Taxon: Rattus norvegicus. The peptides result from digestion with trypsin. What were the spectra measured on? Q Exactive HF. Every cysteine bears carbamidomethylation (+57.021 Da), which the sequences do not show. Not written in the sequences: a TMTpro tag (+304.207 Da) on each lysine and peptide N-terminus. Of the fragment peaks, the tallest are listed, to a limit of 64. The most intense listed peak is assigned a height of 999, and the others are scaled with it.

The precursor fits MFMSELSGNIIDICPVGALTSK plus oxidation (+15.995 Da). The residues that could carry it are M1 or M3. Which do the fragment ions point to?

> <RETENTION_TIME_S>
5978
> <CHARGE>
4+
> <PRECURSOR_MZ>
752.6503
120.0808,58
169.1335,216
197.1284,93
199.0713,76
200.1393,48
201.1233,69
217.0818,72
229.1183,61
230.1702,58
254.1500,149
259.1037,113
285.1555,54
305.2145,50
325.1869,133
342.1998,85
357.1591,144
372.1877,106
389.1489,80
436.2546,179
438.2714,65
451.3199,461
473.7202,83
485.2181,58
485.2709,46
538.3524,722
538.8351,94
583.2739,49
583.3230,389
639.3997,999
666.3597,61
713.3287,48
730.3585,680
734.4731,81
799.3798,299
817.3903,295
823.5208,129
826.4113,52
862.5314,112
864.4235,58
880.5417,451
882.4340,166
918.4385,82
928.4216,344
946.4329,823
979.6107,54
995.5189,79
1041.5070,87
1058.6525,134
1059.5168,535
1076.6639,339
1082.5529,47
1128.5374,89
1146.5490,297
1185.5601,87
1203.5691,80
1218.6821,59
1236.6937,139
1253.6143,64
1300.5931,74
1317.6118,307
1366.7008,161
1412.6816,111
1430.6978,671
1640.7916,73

MFM[+15.9949]SELSGNIIDICPVGALTSK, with M3 as the site. ion(s): b1 at 436.2546 and b2 at 583.3230 | fits: M3 | does not fit: M1.

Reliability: 0.99
Fragment annotation:
* 120.0808 = immonium F
* 169.1335 = int(PV-CO)
* 197.1284 = int(PV)
* 199.0713 = int(SE-H2O)
* 201.1233 = int(LS)
* 217.0818 = int(SE)
* 229.1183 = int(ID)
* 254.1500 = int(PVG)
* 259.1037 = int(SGN)
* 285.1555 = int(GNI)
* 305.2145 = cleaved tag
* 325.1869 = int(PVGA)
* 342.1998 = int(IID)
* 357.1591 = int(CPV)
* 372.1877 = int(LSGN)
* 389.1489 = int(DIC)
* 436.2546 = b1
* 438.2714 = int(PVGAL)
* 451.3199 = y1
* 538.3524 = y2
* 538.8351 = y8++
* 583.3230 = b2
* 639.3997 = y3
* 666.3597 = b3-CH4SO
* 730.3585 = b3
* 734.4731 = y4-H2O
* 799.3798 = b4-H2O
* 817.3903 = b4
* 823.5208 = y5
* 862.5314 = y6-H2O
* 880.5417 = y6
* 882.4340 = b5-CH4SO
* 918.4385 = a5
* 928.4216 = b5-H2O
* 946.4329 = b5
* 979.6107 = y7
* 995.5189 = b6-CH4SO
* 1041.5070 = b6-H2O
* 1058.6525 = y8-H2O
* 1059.5168 = b6
* 1076.6639 = y8
* 1082.5529 = b7-CH4SO
* 1128.5374 = b7-H2O
* 1146.5490 = b7
* 1185.5601 = b8-H2O
* 1203.5691 = b8
* 1218.6821 = y9-H2O
* 1236.6937 = y9
* 1253.6143 = b9-CH4SO
* 1300.5931 = b9-NH3
* 1317.6118 = b9
* 1366.7008 = b10-CH4SO
* 1412.6816 = b10-H2O
* 1430.6978 = b10
* 1640.7916 = b12-H2O